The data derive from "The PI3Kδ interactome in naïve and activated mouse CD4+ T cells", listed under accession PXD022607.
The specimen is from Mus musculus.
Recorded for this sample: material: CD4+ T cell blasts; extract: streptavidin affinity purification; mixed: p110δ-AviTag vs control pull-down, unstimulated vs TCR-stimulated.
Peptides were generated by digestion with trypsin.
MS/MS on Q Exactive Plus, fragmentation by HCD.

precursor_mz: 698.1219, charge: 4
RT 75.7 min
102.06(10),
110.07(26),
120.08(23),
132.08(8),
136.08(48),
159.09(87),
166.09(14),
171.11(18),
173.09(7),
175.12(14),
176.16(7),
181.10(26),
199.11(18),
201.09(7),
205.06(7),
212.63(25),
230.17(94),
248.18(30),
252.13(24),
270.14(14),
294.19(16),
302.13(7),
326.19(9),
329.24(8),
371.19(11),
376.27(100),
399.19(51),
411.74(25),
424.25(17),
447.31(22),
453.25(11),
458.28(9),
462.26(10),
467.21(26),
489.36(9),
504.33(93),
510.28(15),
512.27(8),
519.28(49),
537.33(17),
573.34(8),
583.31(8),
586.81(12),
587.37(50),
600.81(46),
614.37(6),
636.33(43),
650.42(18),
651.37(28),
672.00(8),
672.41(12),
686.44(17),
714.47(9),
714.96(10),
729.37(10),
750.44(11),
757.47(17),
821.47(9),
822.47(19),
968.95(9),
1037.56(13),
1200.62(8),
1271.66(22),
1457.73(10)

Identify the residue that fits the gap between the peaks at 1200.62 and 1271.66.
Between the peaks lies a gap of 71.04, matching alanine (A), for which the residue mass is 71.04.

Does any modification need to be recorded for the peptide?
Affirmative: a TMT 6/10/11-plex tag on the N-terminus, carbamidomethylation on H1, oxidation on M18 and a TMT 6/10/11-plex tag on K21.

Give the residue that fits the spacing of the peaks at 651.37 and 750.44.
The two peaks differ by 99.07; this matches valine (V), residue mass 99.07.

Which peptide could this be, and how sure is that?
(+229.16)-H(+57.02)LLGDTNYAWPTAEIAVM(+15.99)GAK(+229.16)
Confidence: 90%
Runners-up: none

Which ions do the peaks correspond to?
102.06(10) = immonium E,
110.07(26) = immonium H,
120.08(23) = ?,
132.08(8) = ?,
136.08(48) = immonium Y,
159.09(87) = immonium W,
166.09(14) = ?,
171.11(18) = internal LG,
173.09(7) = internal TA,
175.12(14) = ?,
176.16(7) = ?,
181.10(26) = internal PT-H2O,
199.11(18) = internal PT,
201.09(7) = internal AE,
205.06(7) = internal M(+15.99)G,
212.63(25) = b1++,
230.17(94) = tag ion,
248.18(30) = ?,
252.13(24) = internal PTA-H2O,
270.14(14) = internal PTA,
294.19(16) = y4-CH4SO++,
302.13(7) = internal TAE,
326.19(9) = y4++,
329.24(8) = ?,
371.19(11) = ?,
376.27(100) = y1+,
399.19(51) = internal PTAE,
411.74(25) = b5++,
424.25(17) = b1+,
447.31(22) = y2+,
453.25(11) = b6-H2O++,
458.28(9) = ?,
462.26(10) = b6++,
467.21(26) = ?,
489.36(9) = ?,
504.33(93) = y3+,
510.28(15) = b7-H2O++,
512.27(8) = internal PTAEI,
519.28(49) = b7++,
537.33(17) = b2+,
573.34(8) = ?,
583.31(8) = internal PTAEIA,
586.81(12) = ?,
587.37(50) = y4-CH4SO+,
600.81(46) = b8++,
614.37(6) = ?,
636.33(43) = b9++,
650.42(18) = b3+,
651.37(28) = y4+,
672.00(8) = ?,
672.41(12) = ?,
686.44(17) = y5-CH4SO+,
714.47(9) = ?,
714.96(10) = ?,
729.37(10) = b10++,
750.44(11) = y5+,
757.47(17) = y6-CH4SO+,
821.47(9) = y6+,
822.47(19) = b5+,
968.95(9) = ?,
1037.56(13) = b7+,
1200.62(8) = b8+,
1271.66(22) = b9+,
1457.73(10) = b10+